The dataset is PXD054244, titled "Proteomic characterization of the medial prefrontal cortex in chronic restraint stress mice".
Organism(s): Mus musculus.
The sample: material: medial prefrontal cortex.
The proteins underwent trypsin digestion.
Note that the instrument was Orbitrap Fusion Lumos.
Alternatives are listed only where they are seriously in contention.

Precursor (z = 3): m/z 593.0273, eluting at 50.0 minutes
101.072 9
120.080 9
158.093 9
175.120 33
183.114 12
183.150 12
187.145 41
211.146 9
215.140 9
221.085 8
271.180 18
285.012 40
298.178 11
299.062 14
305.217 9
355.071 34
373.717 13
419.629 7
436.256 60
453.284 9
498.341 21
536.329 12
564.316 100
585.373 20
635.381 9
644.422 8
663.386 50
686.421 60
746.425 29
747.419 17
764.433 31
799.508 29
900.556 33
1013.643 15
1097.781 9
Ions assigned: 175.120 y1 +R, 498.341 y4 +PII, 585.373 y5 +S, 686.421 y6 +T, 799.508 y7 +L, 900.556 y8 +T, 1013.643 y9 +I, 436.256 b1 +[+304.2071]-M, 564.316 b2 +Q, 663.386 b3 +V, 764.433 b4 +T, 158.093 y1-NH3, 271.180 y2-NH3, 746.425 b4-H2O, 183.150 internal-PI-CO, 187.145 internal-TI-CO, 211.146 internal-PI, 215.140 internal-TI, 298.178 internal-SPI, 101.072 immonium Q, 305.217 whole tag
ID: [+304.2071]-MQVTITLTSPIIR
Match confidence: firm, 99%
Modified residues: a TMTpro tag on the N-terminus
Theoretical neutral mass: 1776.0504 Da
Intensity explained: 75%
Backbone bonds with an ion: 10 of 12
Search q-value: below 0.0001
Protein match: Zinc finger RNA-binding protein (Zfr, O88532)
Organism: Mus musculus
Measured neutral mass: 1776.060 Da
Order not shown by the fragments: P10-I12